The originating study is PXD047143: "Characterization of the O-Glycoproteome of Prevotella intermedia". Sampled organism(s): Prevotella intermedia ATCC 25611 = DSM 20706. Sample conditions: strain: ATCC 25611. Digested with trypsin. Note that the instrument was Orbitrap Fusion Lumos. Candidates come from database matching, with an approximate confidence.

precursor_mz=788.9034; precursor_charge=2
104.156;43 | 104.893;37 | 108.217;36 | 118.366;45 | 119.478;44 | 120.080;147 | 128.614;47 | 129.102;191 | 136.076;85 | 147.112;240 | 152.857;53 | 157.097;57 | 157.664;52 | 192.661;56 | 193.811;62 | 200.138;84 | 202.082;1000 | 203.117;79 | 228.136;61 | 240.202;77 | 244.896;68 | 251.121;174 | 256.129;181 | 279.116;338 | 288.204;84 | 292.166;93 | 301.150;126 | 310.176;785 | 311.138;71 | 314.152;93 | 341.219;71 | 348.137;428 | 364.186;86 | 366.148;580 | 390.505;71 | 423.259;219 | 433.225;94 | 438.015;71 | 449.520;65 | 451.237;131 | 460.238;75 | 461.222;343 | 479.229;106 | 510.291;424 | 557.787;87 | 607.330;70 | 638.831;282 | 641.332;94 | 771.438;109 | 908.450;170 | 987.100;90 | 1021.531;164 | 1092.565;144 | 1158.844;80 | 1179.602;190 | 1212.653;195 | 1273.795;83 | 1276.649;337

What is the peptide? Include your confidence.
SNVPSALTNM(+15.99)ANTIK 99%

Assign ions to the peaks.
y_1-H2O 129.10, y_1 147.11, b_2 202.08, int PSA 256.13, b_3 301.15, y_12 2+ 638.83, y_8 908.45, y_9 1021.53, y_10 1092.57, y_11 1179.60, y_12-CH4SO 1212.65, y_12 1276.65

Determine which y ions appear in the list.
y1, y8, y9, y10, y11 and y12.